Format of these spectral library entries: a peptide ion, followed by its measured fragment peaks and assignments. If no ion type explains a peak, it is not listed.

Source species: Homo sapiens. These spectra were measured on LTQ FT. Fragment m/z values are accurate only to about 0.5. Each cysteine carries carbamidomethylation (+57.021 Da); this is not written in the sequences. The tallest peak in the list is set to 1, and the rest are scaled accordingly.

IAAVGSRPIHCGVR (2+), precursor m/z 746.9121
491.30|0.080 y4
610.53|0.231 b12^2+ or y11-H2O^2+
619.32|0.075 y11^2+
628.35|0.094 y5
655.14|0.254 y12^2+ or b7
660.01|0.274 b13^2+
690.56|0.056 y13^2+
737.87|1.000 p-H2O^2+
820.42|0.062 y7-H2O
838.45|0.753 y7
839.49|0.206 y7 isotope
865.51|0.076 b9
1002.51|0.174 b10
1003.56|0.088 b10 isotope
1064.54|0.050 y9-NH3
1121.59|0.213 y10-NH3
1122.46|0.092 y10-NH3 isotope
1290.57|0.093 y12-H2O or a13
1318.68|0.237 b13
1319.69|0.110 b13 isotope
Estimated probability: 0.99

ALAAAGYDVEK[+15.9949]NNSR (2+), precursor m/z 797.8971
490.06|0.071 y4
616.31|0.041 y5-H2O
618.38|0.066 b7
634.28|0.034 y5
706.16|0.133 y13^2+
715.29|0.042 b8-H2O
733.37|0.126 b8
734.55|0.052 b8 isotope
753.44|0.080 y14-H2O^2+
762.36|0.346 y14^2+
763.13|1.000 y6
788.76|0.343 p-H2O^2+
961.59|0.068 b10
1140.41|0.040 y9
1197.69|0.104 y10
1268.49|0.063 y11
Estimated probability: 0.99

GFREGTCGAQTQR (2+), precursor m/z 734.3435
361.19|0.206 b3
404.26|0.093 y3
489.90|0.149 y9^2+
547.29|0.127 b5
603.34|0.093 y5
643.35|0.214 y6-NH3
660.38|0.232 y6
725.17|1.000 p-H2O^2+
847.23|0.163 b8-H2O
921.43|0.133 y8
936.49|0.111 b9
978.56|0.406 y9
1064.59|0.133 b10
1107.42|0.211 y10
Estimated probability: 0.99

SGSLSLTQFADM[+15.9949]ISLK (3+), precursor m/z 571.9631
347.32|0.723 y3
432.27|0.189 b5
452.38|0.678 b9-H2O^2+
460.39|0.278 y4
470.94|0.985 y8^2+
488.01|0.425 b10-H2O^2+
496.92|0.509 b10^2+
554.57|0.814 b11^2+
585.30|0.214 y10^2+
627.65|0.416 b12^2+
642.28|0.526 y11^2+
684.41|0.582 b13^2+
718.95|0.719 b14-H2O^2+
722.26|1.000 y6
774.50|0.437 b8
793.42|0.614 y7
940.59|0.179 y8
Estimated probability: 0.99